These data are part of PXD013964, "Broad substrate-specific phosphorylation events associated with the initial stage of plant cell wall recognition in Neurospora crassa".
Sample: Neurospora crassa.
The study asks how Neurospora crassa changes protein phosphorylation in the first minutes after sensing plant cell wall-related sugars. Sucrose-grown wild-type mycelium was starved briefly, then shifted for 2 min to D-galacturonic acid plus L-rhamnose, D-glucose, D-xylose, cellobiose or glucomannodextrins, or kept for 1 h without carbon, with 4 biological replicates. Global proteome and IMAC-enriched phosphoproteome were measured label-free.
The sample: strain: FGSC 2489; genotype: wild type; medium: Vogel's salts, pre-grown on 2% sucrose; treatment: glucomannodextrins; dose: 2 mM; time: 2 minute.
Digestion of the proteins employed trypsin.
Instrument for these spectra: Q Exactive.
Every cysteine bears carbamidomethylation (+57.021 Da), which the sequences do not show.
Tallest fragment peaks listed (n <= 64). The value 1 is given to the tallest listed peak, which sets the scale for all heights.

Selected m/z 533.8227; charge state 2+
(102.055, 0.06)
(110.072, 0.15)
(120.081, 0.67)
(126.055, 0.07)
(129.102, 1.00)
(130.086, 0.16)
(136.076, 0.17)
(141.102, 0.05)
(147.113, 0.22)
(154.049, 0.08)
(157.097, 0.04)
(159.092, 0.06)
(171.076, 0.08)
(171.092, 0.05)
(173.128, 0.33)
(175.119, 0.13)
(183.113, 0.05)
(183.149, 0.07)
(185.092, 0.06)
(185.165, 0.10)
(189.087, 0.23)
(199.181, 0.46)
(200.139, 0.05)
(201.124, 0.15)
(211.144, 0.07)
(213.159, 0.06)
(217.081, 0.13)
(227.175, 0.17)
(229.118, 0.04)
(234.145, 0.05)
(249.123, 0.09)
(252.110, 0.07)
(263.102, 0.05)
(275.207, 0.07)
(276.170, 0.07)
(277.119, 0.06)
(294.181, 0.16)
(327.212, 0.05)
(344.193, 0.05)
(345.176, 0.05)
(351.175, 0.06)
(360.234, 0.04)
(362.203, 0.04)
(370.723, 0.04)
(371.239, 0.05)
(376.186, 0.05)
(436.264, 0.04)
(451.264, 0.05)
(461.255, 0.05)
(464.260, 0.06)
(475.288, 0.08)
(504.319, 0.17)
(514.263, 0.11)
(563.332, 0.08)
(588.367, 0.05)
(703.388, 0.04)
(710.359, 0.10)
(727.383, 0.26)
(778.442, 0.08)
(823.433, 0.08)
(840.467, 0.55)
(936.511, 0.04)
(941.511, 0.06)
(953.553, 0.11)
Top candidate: VLNHVPLFK
Conf.: confident
Modified residues: none
Elemental formula: C52H83N13O11
Theoretical neutral mass: 1065.6335 Da
Precursor error: -2.5 ppm
Explained intensity: 38%
From protein: Nup53p-like protein (NCU02025, Q1K924)
Residues: 378-386
Measured neutral mass: 1065.631 Da
Peak annotations: 129.102 y1-H2O | 120.081 imm F | 147.113 y1 | 504.319 y4 | 130.086 y1-NH3 | 294.181 y2 | 110.072 imm H | 185.165 a2 | 563.332 b5 | 276.170 y2-H2O | 464.260 b4 | 351.175 int NHV | 213.159 b2 | 436.264 a4 | 370.723 y6^2